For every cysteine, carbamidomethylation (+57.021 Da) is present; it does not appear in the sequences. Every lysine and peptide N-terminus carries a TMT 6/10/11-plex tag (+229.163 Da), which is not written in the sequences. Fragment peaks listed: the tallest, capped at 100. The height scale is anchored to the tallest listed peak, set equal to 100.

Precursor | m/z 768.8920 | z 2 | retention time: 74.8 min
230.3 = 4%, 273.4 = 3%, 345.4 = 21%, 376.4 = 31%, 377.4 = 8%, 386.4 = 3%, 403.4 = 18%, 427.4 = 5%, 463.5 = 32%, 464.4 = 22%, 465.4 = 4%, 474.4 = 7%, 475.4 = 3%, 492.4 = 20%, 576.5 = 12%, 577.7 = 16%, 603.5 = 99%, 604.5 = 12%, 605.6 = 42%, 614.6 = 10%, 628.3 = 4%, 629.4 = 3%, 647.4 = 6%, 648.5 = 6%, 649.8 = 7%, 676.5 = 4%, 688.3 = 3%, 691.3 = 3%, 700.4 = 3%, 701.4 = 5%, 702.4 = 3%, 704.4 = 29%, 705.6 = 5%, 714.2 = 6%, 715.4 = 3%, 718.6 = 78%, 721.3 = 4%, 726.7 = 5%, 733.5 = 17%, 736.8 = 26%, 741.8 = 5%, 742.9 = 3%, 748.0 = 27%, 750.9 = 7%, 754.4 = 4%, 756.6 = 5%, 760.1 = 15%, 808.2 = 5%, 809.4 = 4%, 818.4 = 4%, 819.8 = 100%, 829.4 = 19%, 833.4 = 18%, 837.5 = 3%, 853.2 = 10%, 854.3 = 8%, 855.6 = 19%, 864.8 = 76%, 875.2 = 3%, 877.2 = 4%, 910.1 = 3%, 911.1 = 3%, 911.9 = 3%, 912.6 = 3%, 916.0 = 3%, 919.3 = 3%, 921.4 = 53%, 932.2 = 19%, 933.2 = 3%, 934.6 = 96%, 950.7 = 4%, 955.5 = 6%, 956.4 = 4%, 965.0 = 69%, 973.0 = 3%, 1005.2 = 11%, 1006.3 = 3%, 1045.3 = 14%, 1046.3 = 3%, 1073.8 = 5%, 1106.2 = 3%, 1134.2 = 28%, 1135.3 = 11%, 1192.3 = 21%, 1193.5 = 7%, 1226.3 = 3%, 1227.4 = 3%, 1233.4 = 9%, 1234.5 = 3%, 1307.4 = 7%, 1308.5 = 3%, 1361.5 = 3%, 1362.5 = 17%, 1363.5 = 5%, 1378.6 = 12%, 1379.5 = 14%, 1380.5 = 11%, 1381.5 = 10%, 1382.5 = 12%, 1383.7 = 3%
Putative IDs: {"DFLVDDAEVER": "99%"}
Formula: C64[13C]4H106N15[15N]O24
Theoretical neutral mass: 1535.7670 Da
Precursor error: +1.6 ppm
Explained intensity: 43%
Bonds covered: 8 of 10
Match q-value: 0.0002
Source protein: bMERB domain-containing protein 1 (BMERB1, Q96MC5)
Order not fixed by the main ion series: A7-E8, V9-E10
Ions assigned: b1 345.4; y3 403.4; b2-H2O 474.4; b2 492.4; a3 577.7; y5 603.5; y5 isotope 604.5; b3 605.6; a4 676.5; y6-H2O 700.4; y6-NH3 701.4; b4 704.4; b4 isotope 705.6; y6 718.6; precursor-H2O²⁺ 760.1; b5 819.8; y7 833.4; b6 934.6; b10 1362.5; b10 isotope 1363.5

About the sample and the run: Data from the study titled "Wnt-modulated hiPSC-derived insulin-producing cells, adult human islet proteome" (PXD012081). Biological source: Homo sapiens. Experimental condition: run type: fraction series; material: hiPSC-derived pancreatic endocrine cells and adult pancreatic islets (mixed in TMT pool); extract: basic pH reversed-phase peptide fraction. The peptides result from digestion with trypsin. Which instrument and fragmentation? Orbitrap Fusion and CID. Low-resolution MS/MS; allow 0.5 m/z on fragment masses.